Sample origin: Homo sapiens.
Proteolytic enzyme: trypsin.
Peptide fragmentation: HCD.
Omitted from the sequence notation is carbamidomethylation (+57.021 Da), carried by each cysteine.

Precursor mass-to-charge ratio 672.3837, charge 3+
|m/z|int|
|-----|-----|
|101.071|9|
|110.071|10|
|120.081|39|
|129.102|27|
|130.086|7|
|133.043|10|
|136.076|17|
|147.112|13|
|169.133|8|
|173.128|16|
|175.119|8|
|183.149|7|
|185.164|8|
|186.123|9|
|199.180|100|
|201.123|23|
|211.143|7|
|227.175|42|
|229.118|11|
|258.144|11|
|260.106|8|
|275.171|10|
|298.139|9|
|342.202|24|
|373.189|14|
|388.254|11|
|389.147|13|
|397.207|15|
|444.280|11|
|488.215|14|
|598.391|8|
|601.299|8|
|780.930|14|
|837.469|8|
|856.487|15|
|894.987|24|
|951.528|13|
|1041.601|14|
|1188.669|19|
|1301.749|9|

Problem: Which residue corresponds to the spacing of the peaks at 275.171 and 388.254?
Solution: A gap of 113.083 fits leucine or isoleucine (L/I), residue mass 113.084.

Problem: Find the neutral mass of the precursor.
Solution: 2014.129 Da. Working: subtract the proton mass 1.00728 from the m/z, then multiply by 3.

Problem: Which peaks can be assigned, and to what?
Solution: immonium Q = 101.071; immonium F = 120.081; y1-H2O = 129.102; y1-NH3 = 130.086; immonium C(cam) = 133.043; y1 = 147.112; internal PL-CO = 183.149; internal GK = 186.123; a2 = 199.180; internal LD-CO = 201.123; internal PL = 211.143; b2 = 227.175; internal LD = 229.118; y2-NH3 = 258.144; internal CV = 260.106; y2 = 275.171; b3 = 342.202; internal LCV = 373.189; y3 = 388.254; internal DLC = 389.147; internal DLCV = 488.215; y5 = 598.391; y14++ = 780.930; y15++ = 837.469; y8 = 856.487; y16++ = 894.987; y17++ = 951.528; y10 = 1041.601; y11 = 1188.669; y12 = 1301.749

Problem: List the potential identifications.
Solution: ILDLCVLFGKGNSPLLQK - 99%

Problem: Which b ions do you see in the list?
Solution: b2 and b3.

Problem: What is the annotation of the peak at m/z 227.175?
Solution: m/z 227.175 represents b2, namely the first 2 residues (IL), charge 1+.

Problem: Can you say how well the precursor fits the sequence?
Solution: m/z (calc) = 672.3834; error = +0.4 ppm.

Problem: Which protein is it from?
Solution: Activating signal cointegrator 1 complex subunit 2 (ASCC2, Q9H1I8), residues 161 to 178.